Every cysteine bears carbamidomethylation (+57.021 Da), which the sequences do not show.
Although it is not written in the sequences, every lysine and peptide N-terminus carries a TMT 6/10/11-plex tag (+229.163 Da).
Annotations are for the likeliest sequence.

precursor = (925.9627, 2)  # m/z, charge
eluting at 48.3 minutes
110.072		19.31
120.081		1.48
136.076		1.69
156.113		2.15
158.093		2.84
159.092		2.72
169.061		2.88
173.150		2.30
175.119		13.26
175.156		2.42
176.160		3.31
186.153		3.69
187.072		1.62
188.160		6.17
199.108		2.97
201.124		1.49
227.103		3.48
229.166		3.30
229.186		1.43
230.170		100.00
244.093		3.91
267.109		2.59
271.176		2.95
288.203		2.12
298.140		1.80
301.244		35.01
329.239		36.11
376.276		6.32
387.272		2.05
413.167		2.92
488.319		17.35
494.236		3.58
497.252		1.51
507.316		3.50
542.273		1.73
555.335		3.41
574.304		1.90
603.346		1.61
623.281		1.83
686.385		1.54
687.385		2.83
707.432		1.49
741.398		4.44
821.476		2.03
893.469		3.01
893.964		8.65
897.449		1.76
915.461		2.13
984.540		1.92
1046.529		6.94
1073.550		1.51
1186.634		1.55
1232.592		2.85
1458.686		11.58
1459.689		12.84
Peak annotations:
m/z 175.119: y1
m/z 288.203: y2
m/z 387.272: y3
m/z 488.319: y4
m/z 603.346: y5
m/z 329.239: b1
m/z 555.335: b3
m/z 741.398: b5
m/z 915.461: b7
m/z 158.093: y1-NH3
m/z 271.176: y2-NH3
m/z 686.385: y6-CH4SO
m/z 1046.529: y9-CH4SO
m/z 1232.592: y11-CH4SO
m/z 1458.686: y13-CH4SO
m/z 897.449: b7-H2O
m/z 301.244: a1
m/z 893.964: precursor-CH4SO++
m/z 298.140: internal-PEA
m/z 413.167: internal-PEAN[+0.9840]
m/z 159.092: imm. W
m/z 230.170: whole tag
m/z 1459.689: y13-CH4SO isotope
Top hit: VPEAN[+0.9840]SSWM[+15.9949]DTVIR
Reliability: 75%
Other possibilities: VPEAN[+0.9840]SSW[+15.9949]MDTVIR (20%)
These differ only in where the modification sits.
Species: Mus musculus
Precursor neutral mass: 1849.911 Da

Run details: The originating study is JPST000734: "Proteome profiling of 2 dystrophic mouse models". The analysed material came from Mus musculus. The sample: strain: C57BL/6 background; material: tibialis anterior muscle; health: mixed: healthy and Duchenne muscular dystrophy models; multiplexed genotypes: wild type, mdx, mdx52 (3 mice each); fraction: IEF fraction 13. The proteins were cleaved with trypsin. MS2 spectra: HCD, acquired on Q Exactive.